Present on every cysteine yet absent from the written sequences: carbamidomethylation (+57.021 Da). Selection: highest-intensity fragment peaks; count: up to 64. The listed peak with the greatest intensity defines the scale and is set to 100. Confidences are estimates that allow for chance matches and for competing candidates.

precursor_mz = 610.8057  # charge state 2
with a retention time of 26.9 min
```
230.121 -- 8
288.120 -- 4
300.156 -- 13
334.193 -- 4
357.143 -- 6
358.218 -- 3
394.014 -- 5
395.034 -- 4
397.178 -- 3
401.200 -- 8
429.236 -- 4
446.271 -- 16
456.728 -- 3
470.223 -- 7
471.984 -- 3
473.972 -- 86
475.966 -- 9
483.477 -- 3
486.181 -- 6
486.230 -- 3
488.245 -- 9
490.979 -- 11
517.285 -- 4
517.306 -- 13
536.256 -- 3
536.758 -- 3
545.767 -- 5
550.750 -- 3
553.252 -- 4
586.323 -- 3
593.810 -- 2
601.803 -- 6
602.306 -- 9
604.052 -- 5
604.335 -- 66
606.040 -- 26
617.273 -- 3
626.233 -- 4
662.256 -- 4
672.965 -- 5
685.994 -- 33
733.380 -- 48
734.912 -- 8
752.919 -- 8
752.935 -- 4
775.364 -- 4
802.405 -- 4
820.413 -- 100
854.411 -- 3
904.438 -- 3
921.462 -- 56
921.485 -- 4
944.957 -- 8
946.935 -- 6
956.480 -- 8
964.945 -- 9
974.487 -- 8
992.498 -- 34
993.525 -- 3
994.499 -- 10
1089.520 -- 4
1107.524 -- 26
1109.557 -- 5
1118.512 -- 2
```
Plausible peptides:
- IDATSESALASR | confident
Modified residues: none; Elemental formula: C49H85N15O21; Calculated monoisotopic mass: 1219.6044 Da; Explained intensity: 54%; Backbone bonds with an ion: 8 of 11; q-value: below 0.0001; Protein's organism: Bos taurus; Residues the ladder does not order: L9-R12
Peaks accounted for: y4 = 446.271 | y5 = 517.306 | y6 = 604.335 | y7 = 733.380 | y8 = 820.413 | y9 = 921.462 | y10 = 992.498 | y11 = 1107.524 | b3 = 300.156 | b4 = 401.200 | b6 = 617.273 | y6-H2O = 586.323 | y8-H2O = 802.405 | y9-NH3 = 904.438 | y10-H2O = 974.487 | y11-H2O = 1089.520 | b5-H2O = 470.223 | precursor-H2O²⁺ = 601.803 | int DAT = 288.120

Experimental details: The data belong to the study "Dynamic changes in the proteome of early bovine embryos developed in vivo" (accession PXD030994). Organism(s): Bos taurus. Recorded for this sample: strain: Holstein (donor dams); material: pooled embryos; setting: developed in vivo; time: 8-12 cell stage. The peptides result from digestion with trypsin. Measurements were performed with timsTOF Pro as the instrument.